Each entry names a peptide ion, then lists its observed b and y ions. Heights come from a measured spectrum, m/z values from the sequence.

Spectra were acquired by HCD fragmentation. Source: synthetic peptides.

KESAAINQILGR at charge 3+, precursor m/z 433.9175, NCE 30
1) 173.116 1.0 y3^2
2) 175.119 8.0 y1
3) 229.658 1.0 y4^2
4) 232.140 22.0 y2
5) 258.145 3.0 b2
6) 300.671 2.0 b6^2
7) 345.224 100.0 y3
8) 350.709 1.0 y6^2
9) 357.693 5.0 b7^2
10) 416.214 4.0 b4
11) 421.722 4.0 b8^2
12) 458.309 41.0 y4
13) 478.264 1.0 b9^2
14) 487.251 53.0 b5
15) 586.367 17.0 y5
16) 600.335 27.0 b6
17) 700.410 11.0 y6
18) 714.378 7.0 b7
19) 842.437 10.0 b8

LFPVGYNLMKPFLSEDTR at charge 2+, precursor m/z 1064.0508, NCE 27
1) 175.119 1.0 y1
2) 261.160 4.0 b2
3) 276.167 15.0 y2
4) 358.213 1.0 b3
5) 391.194 1.0 y3
6) 514.302 1.0 b5
7) 607.268 3.0 y5
8) 677.366 2.0 b6
9) 807.403 3.0 y13^2
10) 835.914 10.0 y14^2
11) 904.493 3.0 b8
12) 933.975 100.0 y16^2
13) 964.473 27.0 y8
14) 1007.509 11.0 y17^2
15) 1035.533 4.0 b9
16) 1092.568 9.0 y9
17) 1163.628 2.0 b10
18) 1223.609 11.0 y10
19) 1260.681 1.0 b11
20) 1336.693 6.0 y11
21) 1450.736 7.0 y12
22) 1613.799 3.0 y13
23) 1670.821 6.0 y14
24) 1769.889 2.0 y15
25) 1851.935 4.0 b16
26) 1866.942 4.0 y16

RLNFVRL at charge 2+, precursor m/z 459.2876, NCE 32
1) 132.102 27.0 y1
2) 270.192 6.0 b2
3) 288.203 6.0 y2
4) 384.235 34.0 b3
5) 387.271 8.0 y3
6) 393.740 63.0 b6^2
7) 531.304 100.0 b4
8) 534.340 16.0 y4
9) 630.372 81.0 b5
10) 648.383 90.0 y5
11) 761.467 56.0 y6

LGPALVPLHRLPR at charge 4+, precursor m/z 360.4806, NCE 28
1) 171.113 2.0 b2
2) 175.119 2.0 y1
3) 268.166 2.0 b3
4) 272.172 1.0 y2
5) 296.856 9.0 y7^3
6) 339.203 9.0 b4
7) 339.712 10.0 y5^2
8) 385.256 2.0 y3
9) 396.254 10.0 y6^2
10) 423.603 2.0 y11^3
11) 444.780 100.0 y7^2
12) 452.287 13.0 b5
13) 494.314 9.0 y8^2
14) 550.856 8.0 y9^2
15) 551.355 6.0 b6
16) 586.375 13.0 y10^2

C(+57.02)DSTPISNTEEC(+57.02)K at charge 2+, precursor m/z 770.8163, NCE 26
1) 147.113 2.0 y1
2) 276.065 27.0 b2
3) 307.143 6.0 y2
4) 363.097 13.0 b3
5) 436.186 2.0 y3
6) 464.145 17.0 b4
7) 539.248 11.0 y9^2
8) 561.197 1.0 b5
9) 565.229 3.0 y4
10) 589.772 3.0 y10^2
11) 666.276 5.0 y5
12) 674.281 4.0 b6
13) 780.319 6.0 y6
14) 867.351 23.0 y7
15) 980.435 4.0 y8
16) 1077.488 100.0 y9
17) 1178.536 8.0 y10
18) 1265.568 10.0 y11
19) 1380.595 1.0 y12